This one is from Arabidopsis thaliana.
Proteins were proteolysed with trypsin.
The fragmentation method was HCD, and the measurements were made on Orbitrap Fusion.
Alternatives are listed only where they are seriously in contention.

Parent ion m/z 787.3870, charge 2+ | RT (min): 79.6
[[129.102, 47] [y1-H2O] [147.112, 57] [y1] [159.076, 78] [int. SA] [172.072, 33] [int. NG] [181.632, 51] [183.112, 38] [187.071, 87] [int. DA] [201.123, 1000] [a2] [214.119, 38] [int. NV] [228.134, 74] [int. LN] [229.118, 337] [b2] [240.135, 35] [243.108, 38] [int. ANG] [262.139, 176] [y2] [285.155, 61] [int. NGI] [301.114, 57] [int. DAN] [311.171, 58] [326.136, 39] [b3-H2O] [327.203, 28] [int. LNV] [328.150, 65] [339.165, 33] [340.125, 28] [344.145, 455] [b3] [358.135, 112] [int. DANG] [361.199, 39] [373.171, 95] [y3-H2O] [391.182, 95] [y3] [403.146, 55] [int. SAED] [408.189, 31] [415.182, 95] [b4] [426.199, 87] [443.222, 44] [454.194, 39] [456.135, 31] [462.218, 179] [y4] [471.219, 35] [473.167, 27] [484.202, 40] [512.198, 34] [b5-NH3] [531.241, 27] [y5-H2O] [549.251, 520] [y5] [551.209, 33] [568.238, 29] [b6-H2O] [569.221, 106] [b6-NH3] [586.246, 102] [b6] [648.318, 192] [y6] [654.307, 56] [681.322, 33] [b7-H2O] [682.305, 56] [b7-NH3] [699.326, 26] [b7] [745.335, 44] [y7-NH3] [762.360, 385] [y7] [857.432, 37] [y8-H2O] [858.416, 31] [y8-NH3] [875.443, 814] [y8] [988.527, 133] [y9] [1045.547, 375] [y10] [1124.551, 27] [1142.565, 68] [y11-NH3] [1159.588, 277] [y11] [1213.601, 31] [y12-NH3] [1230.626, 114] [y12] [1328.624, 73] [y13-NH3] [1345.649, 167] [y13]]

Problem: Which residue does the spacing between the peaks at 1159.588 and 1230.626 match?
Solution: Observed difference: 71.038. Matching residue: alanine (A). Residue mass: 71.037.

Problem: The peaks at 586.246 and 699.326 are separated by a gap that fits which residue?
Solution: The step is 113.080; leucine or isoleucine (L/I) has residue mass 113.084 and matches it.

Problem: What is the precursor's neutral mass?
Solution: The calculation (m/z − 1.00728) × 2 returns 1572.759 Da.

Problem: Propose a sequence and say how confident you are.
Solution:
* DIDANGILNVSAEDK (0.99)

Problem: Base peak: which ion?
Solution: m/z 201.123 is identified as a2, representing the first 2 residues (DI), charge 1+, minus CO.

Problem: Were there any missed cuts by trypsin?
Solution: No missed cleavages.